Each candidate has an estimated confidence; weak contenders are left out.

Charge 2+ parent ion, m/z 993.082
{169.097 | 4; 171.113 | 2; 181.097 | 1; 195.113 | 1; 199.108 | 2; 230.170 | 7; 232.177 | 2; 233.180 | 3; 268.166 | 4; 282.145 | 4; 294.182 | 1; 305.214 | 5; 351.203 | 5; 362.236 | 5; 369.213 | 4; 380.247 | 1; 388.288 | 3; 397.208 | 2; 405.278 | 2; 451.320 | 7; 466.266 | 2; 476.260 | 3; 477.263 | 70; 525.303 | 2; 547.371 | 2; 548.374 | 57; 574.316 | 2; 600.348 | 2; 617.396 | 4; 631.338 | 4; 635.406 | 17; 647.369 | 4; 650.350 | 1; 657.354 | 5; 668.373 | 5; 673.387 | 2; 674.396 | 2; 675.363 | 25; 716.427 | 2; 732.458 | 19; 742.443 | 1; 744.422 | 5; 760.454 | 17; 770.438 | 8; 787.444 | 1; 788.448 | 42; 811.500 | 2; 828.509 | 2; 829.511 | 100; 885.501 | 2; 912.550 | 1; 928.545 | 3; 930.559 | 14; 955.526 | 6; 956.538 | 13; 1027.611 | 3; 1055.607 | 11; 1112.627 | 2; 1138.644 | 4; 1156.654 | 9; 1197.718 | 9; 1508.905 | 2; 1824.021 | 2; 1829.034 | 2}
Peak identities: 451.320 y1 | 548.374 y2 | 635.406 y3 | 732.458 y4 | 829.511 y5 | 930.559 y6 | 1197.718 y9 | 1508.905 y12 | 362.236 b1 | 477.263 b2 | 574.316 b3 | 675.363 b4 | 788.448 b5 | 885.501 b6 | 956.538 b7 | 1055.607 b8 | 1156.654 b9 | 617.396 y3-18 | 811.500 y5-18 | 912.550 y6-18 | 657.354 b4-18 | 770.438 b5-18 | 1138.644 b9-18 | 647.369 a4 | 760.454 a5 | 928.545 a7 | 1027.611 a8 | 169.097 int PA | 171.113 int AV | 181.097 int PT-18 | 195.113 int PP | 199.108 int PT | 268.166 int PAV | 282.145 int PPS | 369.213 int PAVT | 466.266 int PAVTP | 305.214 tag ion
Candidates:
#1 (+304.21)-GDPTLPAVTPPSPK(+304.21) [99%]
Share of listed intensity explained: 87%; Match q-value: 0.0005; Source protein: Nascent polypeptide-associated complex subunit alpha, muscle-specific form (NACA, E9PAV3); Residues: 1463-1476; Species: Homo sapiens; Precursor neutral mass: 1984.149 Da; Residues whose order the peaks leave open: none

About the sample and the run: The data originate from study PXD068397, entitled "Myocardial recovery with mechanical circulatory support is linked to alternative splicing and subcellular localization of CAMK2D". The sample comes from Homo sapiens. Proteins were cut into peptides with trypsin. Measured on Q Exactive HF-X. Fragments with a clear isotope pattern were recalculated as singly charged ions.